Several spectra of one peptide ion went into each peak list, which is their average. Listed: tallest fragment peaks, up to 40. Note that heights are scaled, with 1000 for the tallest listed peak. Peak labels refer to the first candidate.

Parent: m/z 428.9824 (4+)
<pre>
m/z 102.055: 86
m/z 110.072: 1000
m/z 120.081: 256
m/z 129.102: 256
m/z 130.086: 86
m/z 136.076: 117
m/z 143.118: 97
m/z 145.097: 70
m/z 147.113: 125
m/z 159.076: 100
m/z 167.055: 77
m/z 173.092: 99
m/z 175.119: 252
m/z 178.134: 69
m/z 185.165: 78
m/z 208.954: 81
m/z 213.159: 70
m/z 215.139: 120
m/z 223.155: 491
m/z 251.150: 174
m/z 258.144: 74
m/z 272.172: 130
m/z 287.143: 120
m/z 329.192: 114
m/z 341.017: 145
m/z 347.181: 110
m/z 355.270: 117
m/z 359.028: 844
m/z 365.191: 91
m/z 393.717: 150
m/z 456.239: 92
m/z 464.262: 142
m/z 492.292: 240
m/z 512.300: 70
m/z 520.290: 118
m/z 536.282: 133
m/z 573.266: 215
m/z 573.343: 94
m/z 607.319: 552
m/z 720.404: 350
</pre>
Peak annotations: 175.12 [y1 +R]; 272.17 [y2 +P]; 329.19 [y3 +G]; 573.34 [b5]; 120.08 [Imm-F]
Match: KPSFLITNPGSNQGPR (90%)
PTMs: none
Bond coverage: 4 of 15
Protein: Alkyl hydroperoxide reductase subunit F (ahpF, P35340)
Species: Escherichia coli
Order taken from the database: K1-L5, I6-Q13

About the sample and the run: The biological material was derived from Escherichia coli. Fragmentation: HCD.